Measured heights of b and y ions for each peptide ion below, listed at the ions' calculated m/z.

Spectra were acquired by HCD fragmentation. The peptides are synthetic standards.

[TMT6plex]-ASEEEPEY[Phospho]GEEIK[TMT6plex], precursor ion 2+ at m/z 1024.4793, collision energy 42
	301.207 [56] b1
	376.276 [100] y1
	388.239 [42] b2
	489.360 [40] y2
	517.282 [62] b3
	618.402 [12] y3
	637.299 [2] y8 2+
	646.325 [82] b4
	775.367 [71] b5
	804.466 [20] y5
	872.420 [6] b6
	1001.462 [16] b7
	1047.496 [6] y6
	1244.492 [3] b8
	1273.591 [11] y8
	1430.556 [4] b10
	1559.599 [2] b11

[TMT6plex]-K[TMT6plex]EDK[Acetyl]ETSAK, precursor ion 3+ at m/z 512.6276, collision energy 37
	147.113 [57] y1
	218.150 [40] y2
	305.182 [18] y3
	358.739 [16] b2 2+
	416.252 [86] b3 2+
	501.305 [66] b4 2+
	565.827 [100] b5 2+
	616.350 [61] b6 2+
	659.866 [87] b7 2+
	695.385 [36] b8 2+
	705.378 [20] y6

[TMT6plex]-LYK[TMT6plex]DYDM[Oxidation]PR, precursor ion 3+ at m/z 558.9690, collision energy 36
	175.119 [14] y1
	272.172 [11] y2
	343.254 [10] b1
	419.207 [12] y3
	432.291 [5] b3 2+
	489.805 [43] b4 2+
	506.318 [3] b2
	571.337 [5] b5 2+
	628.850 [100] b6 2+
	666.826 [2] y8 2+
	697.297 [3] y5
	702.368 [5] b7 2+
	750.894 [3] b8 2+

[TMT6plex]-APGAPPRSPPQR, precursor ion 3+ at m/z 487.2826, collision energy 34
	175.119 [53] y1
	249.145 [3] y4 2+
	292.661 [1] y5 2+
	301.207 [42] b1
	400.230 [2] y3
	419.238 [2] y7 2+
	438.766 [28] b7 2+
	455.282 [25] b3
	467.764 [15] y8 2+
	482.282 [35] b8 2+
	497.283 [18] y4
	503.283 [2] y9 2+
	526.319 [100] b4
	530.809 [3] b9 2+
	531.794 [2] y10 2+
	579.335 [3] b10 2+
	580.320 [70] y11 2+
	584.315 [21] y5
	643.364 [54] b11 2+

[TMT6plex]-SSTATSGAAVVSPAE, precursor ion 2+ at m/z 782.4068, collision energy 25
	148.060 [2] y1
	219.098 [7] y2
	316.150 [100] y3
	403.182 [64] y4
	502.251 [8] y5
	576.319 [2] b4
	601.319 [3] y6
	672.356 [1] y7
	677.367 [3] b5
	764.399 [5] b6
	821.420 [2] b7
	892.457 [7] b8
	963.494 [16] b9
	1062.563 [23] b10
	1161.631 [36] b11
	1248.663 [39] b12